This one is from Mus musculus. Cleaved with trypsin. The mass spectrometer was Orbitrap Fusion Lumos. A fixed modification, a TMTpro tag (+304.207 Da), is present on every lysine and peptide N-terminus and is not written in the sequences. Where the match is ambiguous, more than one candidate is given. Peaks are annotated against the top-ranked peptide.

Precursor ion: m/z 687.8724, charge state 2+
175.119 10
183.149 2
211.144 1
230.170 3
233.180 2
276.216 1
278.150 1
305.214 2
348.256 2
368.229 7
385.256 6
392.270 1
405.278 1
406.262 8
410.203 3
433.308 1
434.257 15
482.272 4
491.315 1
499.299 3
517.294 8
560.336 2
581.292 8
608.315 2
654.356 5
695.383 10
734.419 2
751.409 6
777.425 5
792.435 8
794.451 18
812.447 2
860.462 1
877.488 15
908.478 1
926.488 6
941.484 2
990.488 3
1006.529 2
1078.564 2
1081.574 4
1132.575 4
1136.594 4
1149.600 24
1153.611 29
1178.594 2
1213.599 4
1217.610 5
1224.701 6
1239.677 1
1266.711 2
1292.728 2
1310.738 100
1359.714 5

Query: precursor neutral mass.
Taking the proton mass 1.00728 off the m/z and then multiplying by 2 gives 1373.730 Da.

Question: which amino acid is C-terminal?
Arginine (R)

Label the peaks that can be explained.
y1 (175.119), whole tag (305.214), y3-NH3 (368.229), y3 (385.256), a1 (406.262), internal PPTN (410.203), b1 (434.257), y4-NH3 (482.272), y4 (499.299), b2-CH4SO (517.294), b2 (581.292), y7-NH3 (777.425), y7 (794.451), b5-CH4SO (812.447), y8-CH4SO (877.488), b6-CH4SO (926.488), y8 (941.484), b6 (990.488)

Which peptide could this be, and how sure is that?
EM(+15.99)PPTNPIR (confident, 99%)

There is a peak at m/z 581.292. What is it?
The signal at m/z 581.292 is annotated b2: the first 2 residues (EM), charge 1+.

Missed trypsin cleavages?
None were missed.

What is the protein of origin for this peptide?
14-3-3 protein sigma (Sfn, O70456), residues 161 to 169.